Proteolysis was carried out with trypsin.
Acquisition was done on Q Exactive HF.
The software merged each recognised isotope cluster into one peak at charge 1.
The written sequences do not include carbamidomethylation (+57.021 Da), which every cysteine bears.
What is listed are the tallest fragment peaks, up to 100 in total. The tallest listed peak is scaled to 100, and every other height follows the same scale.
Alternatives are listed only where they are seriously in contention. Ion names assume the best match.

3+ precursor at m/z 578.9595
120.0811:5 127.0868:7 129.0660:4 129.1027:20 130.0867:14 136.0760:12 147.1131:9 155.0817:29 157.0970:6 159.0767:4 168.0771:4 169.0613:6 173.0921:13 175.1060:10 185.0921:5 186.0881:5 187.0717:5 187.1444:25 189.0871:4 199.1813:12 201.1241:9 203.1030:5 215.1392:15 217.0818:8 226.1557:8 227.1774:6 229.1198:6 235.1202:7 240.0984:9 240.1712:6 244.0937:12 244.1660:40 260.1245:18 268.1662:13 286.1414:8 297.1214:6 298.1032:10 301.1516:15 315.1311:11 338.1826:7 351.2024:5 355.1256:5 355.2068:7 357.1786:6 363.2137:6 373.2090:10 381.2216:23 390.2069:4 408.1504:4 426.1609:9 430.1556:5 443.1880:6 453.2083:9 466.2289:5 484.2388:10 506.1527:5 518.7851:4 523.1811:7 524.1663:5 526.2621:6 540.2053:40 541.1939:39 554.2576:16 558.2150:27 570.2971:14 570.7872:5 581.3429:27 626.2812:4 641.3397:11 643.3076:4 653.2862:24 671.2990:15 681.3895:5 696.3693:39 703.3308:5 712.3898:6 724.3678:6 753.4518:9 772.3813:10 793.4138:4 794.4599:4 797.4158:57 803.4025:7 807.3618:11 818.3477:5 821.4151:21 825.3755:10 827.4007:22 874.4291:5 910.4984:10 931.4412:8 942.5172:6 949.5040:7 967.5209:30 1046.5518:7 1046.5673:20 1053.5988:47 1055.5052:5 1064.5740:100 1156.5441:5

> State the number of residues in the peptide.
16 amino acid residues.

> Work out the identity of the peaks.
147.1131: y1; 244.1660: y2; 381.2216: y3; 581.3429: y5; 696.3693: y6; 797.4158: y7; 910.4984: y8; 967.5209: y9; 1064.5740: y10; 186.0881: b2; 315.1311: b3; 443.1880: b4; 558.2150: b5; 671.2990: b6; 825.3755: b8; 129.1027: y1-H2O; 130.0867: y1-NH3; 226.1557: y2-H2O; 363.2137: y3-H2O; 390.2069: y7-H2O++; 949.5040: y9-H2O; 1046.5673: y10-H2O; 168.0771: b2-H2O; 169.0613: b2-NH3; 297.1214: b3-H2O; 298.1032: b3-NH3; 426.1609: b4-NH3; 540.2053: b5-H2O; 541.1939: b5-NH3; 653.2862: b6-H2O; 807.3618: b8-H2O; 643.3076: a6; 127.0868: int(PG-CO); 155.0817: int(PG); 159.0767: int(GE-CO); 187.0717: int(GE); 187.1444: int(LT-CO); 189.0871: int(TD-CO); 201.1241: int(TV); 215.1392: int(LT); 217.0818: int(TD); 229.1198: int(DI); 235.1202: int(HP); 244.0937: int(QD); 268.1662: int(IPG); 338.1826: int(TVH); 357.1786: int(QDI); 430.1556: int(GEQD); 453.2083: int(DTVH); 484.2388: int(PGLTD)

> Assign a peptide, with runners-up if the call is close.
* QGEQDIPGLTDTVHPK: 99%